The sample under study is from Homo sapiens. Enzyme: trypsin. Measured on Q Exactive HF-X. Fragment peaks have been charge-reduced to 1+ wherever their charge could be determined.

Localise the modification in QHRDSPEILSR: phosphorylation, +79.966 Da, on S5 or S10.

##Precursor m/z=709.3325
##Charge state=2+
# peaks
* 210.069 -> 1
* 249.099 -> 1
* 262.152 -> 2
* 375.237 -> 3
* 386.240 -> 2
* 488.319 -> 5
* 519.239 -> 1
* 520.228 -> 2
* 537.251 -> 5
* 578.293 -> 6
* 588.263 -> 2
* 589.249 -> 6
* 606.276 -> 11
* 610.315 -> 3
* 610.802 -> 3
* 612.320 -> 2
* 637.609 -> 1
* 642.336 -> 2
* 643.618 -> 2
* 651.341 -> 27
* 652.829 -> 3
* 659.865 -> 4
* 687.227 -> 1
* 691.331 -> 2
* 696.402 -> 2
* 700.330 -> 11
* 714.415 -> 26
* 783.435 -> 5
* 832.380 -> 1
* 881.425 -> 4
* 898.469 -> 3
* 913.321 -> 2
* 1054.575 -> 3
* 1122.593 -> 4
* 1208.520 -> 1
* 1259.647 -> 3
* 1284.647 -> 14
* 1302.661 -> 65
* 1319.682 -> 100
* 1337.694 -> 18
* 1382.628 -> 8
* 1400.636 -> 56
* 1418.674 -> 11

The fragment evidence, y3 at 375.237, y4 at 488.319 and y6 at 714.415, agrees with S5 but not with S10. site: S5 | peptide: QHRDS[+79.9663]PEILSR.

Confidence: very strong
Fragment assignments:
y2	262.152
y3	375.237
y4	488.319
y6	714.415
y7	881.425
b4	537.251
y6-H2O	696.402
y7-H3PO4	783.435
y8-H3PO4	898.469
y9-H3PO4	1054.575
b2-NH3	249.099
b4-H2O	519.239
b4-NH3	520.228
b5-H3PO4	606.276
b5-NH3	687.227
b7-H3PO4	832.380
b7-NH3	913.321
prec-H2O++	700.330